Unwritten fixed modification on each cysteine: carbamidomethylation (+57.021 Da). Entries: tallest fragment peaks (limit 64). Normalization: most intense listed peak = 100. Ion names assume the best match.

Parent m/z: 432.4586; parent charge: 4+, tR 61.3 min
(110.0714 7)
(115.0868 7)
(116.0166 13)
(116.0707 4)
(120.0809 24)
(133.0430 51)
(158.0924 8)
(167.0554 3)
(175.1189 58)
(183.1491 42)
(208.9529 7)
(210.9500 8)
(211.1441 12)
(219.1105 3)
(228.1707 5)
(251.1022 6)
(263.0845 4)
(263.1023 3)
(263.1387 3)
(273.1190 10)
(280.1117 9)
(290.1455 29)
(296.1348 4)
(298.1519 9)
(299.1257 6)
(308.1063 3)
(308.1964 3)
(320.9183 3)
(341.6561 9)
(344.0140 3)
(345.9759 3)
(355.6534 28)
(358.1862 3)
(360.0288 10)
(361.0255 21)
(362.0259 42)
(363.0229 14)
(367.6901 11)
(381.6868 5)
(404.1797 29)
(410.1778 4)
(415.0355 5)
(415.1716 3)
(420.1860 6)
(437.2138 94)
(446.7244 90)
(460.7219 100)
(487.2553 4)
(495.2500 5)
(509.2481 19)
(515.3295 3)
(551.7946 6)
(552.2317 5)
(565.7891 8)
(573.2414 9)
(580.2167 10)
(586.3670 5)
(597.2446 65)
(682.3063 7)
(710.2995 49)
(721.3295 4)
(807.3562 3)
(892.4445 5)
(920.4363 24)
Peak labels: b_8++ = 460.7219, y_3 = 437.2138, y_4 = 597.2446, y_1 = 175.1189, imm. C(cam) = 133.0430, b_6 = 710.2995, internal PL-CO = 183.1491, y_2 = 290.1455, b_7++ = 404.1797, b_6++ = 355.6534, imm. F = 120.0809, b_8 = 920.4363, b_9++ = 509.2481, internal PL = 211.1441, y_4-NH3 = 580.2167, y_2-NH3 = 273.1190, b_5 = 573.2414, internal CF-CO = 280.1117, y_1-NH3 = 158.0924, b_10++ = 565.7891, a_6 = 682.3063, imm. H = 110.0714, y_3-NH3 = 420.1860, y_4++ = 299.1257, internal HNYH = 552.2317, a_8 = 892.4445, b_4 = 410.1778, b_3 = 296.1348, y_3++ = 219.1105, b_7 = 807.3562, internal FD = 263.1023, internal HNY = 415.1716, internal PLP = 308.1964, internal CF = 308.1063
Candidate sequences: {"SAHNYHPLPICFDR": "99%"}
Calculated monoisotopic mass: 1725.8046 Da
Error: +0.4 ppm
Explained intensity: 70%
Bonds covered: 11 of 13
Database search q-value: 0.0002
Protein match: Ornithine aminotransferase (A0A0F7SRA4)
Taxon: Phaffia rhodozyma
Measured neutral mass: 1725.805 Da
Residues the ladder does not order: S1-H3

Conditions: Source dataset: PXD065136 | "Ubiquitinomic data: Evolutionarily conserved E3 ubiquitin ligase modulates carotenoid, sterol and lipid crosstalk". Organism: Phaffia rhodozyma. The sample: strain: CBS 6938; genotype: wild type; material: cells; time: 12 h culture; extract: K-ε-GG ubiquitin remnant peptide enrichment. Digested with trypsin. MS instrument: Q Exactive HF-X | fragmentation: HCD.